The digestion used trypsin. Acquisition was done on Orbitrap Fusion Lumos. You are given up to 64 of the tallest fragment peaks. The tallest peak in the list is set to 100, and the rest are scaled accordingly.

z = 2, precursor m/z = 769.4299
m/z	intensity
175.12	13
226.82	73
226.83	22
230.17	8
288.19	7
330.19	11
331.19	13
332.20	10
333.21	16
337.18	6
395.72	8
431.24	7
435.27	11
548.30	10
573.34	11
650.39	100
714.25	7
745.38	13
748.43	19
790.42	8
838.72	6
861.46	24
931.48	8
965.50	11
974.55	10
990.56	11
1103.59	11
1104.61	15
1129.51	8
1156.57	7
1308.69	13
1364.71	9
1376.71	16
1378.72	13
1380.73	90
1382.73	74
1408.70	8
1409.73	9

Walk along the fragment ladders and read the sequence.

With m/z 769.4299 and charge 2+, the precursor has a neutral mass of 1536.845 Da.

Reading from the C-terminal end, the y series starts at water plus a proton (19.018):
y1 175.12: +156.10 = R
y3 435.27: +260.15 = perhaps F + L/I (order unknown)
y 748.43: +313.16 = an open gap
y 990.56: +242.13 = perhaps E + L/I (order unknown)
y 1104.61: +114.05 = N
How far from the last y ion to MH+? 433.24 = E with the terminal +304.21

For the b series, read from the N-terminus and start from a proton (1.007):
b2 548.30: +547.29 = perhaps D + Q, or E + N, or G + W, after taking off the terminal +304.21 (order unknown)
b4 790.42: +242.12 = perhaps E + L/I, or N + Q (order unknown)
b5 861.46: +71.04 = A
b6 974.55: +113.09 = L/I
b7 1103.59: +129.04 = E
Gap from the last b ion to MH+ - H2O: 416.25 = an open gap

These singly charged ions give only part of the sequence: (tmtpro)-EN[242.12]ALE[260.15]R. L = Leu or Ile.

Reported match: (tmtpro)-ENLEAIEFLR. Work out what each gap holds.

- LE: calculated 242.127, observed 242.12
- FL: calculated 260.152, observed 260.15
Calculated mass 1536.847 Da; observed 1536.845 Da.

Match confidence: very high
Identified fragments: y1+ 175.12, y3+ 435.27, y6+ 748.43, y8+ 990.56, y9+ 1104.61, b2+ 548.30, b4+ 790.42, b5+ 861.46, b6+ 974.55, b7+ 1103.59